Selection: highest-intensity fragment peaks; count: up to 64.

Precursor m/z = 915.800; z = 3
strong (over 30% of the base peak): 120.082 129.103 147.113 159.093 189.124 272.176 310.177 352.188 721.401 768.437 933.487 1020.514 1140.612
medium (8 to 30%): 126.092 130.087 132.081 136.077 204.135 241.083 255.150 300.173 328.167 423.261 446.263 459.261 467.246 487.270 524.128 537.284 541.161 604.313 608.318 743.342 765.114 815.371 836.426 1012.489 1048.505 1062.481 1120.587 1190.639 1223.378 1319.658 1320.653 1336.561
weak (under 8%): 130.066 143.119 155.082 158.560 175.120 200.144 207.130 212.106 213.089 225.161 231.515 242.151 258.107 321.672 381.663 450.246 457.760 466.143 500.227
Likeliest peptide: APLPADALVSAFC[Carbamidomethyl]LEAVSPDLASFQR, probability 90%
Elemental formula: C123H193N31O38S
Calculated mass: 2744.3844 Da
Matched intensity: 32%
Backbone bonds with an ion: 10 of 25
Observed mass: 2744.378 Da
Residues the ladder does not order: A1-L14, A16-V17, F24-Q25
Ion assignments: [(120.08, "Imm-F"), (175.12, "y1"), (258.11, "internal-ADA"), (450.25, "y3"), (467.25, "y8²⁺"), (537.28, "y4"), (608.32, "y5"), (721.40, "y6"), (836.43, "y7"), (933.49, "y8"), (1020.51, "y9"), (1190.64, "y11"), (1319.66, "y12"), (1320.65, "y12 M+1")]

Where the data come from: The sample derives from Homo sapiens. The experiment used HCD for fragmentation.